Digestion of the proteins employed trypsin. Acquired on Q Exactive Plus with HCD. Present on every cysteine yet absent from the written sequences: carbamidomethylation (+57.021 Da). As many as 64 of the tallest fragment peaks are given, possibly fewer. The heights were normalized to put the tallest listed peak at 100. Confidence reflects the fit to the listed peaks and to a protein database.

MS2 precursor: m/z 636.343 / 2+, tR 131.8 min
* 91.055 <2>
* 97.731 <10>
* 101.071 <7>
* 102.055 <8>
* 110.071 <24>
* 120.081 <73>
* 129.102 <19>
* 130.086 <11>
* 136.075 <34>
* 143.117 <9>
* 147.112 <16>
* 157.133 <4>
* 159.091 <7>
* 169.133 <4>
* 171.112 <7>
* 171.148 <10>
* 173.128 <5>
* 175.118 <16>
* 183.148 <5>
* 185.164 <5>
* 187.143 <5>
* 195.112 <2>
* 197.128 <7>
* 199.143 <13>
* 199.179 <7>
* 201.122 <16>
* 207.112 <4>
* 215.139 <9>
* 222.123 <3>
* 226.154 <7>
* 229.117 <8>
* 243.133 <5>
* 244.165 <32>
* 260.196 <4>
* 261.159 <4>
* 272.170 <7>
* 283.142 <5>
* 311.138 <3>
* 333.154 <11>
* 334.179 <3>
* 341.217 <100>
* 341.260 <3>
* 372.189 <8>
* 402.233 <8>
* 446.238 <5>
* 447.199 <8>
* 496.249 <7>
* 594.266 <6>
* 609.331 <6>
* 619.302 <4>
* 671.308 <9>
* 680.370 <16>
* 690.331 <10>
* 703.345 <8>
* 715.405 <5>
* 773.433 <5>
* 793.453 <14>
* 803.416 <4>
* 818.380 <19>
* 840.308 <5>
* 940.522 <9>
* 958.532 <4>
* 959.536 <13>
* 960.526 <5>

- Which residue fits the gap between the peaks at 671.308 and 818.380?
  They sit 147.072 apart, and that matches phenylalanine (F) (residue mass 147.068).

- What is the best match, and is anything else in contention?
  (-17.03)-QIFGQNFIPPK
ID confidence: confident
Could also be: none found

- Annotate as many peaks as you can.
  101.07 imm(Q); 120.08 imm(F); 129.10 y1-H2O; 130.09 y1-NH3; 147.11 y1; 197.13 a2; 207.11 b2-H2O; 226.15 y2-H2O; 244.17 y2; 333.15 internal FGQ; 341.22 y3; 372.19 b3; 446.24 internal IFGQ; 447.20 internal FGQN; 671.31 b6; 715.41 y6; 818.38 b7

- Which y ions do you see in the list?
  y1, y2, y3 and y6.

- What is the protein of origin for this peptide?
  Plasma membrane calcium-transporting ATPase 2 (Atp2b2, Q9R0K7), residues 80 to 90.

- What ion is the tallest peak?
  The signal at m/z 341.217 corresponds to y3, namely the last 3 residues (PPK), charge 1+.

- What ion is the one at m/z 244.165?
  m/z 244.165 is labelled y2, which refers to the last 2 residues (PK), charge 1+.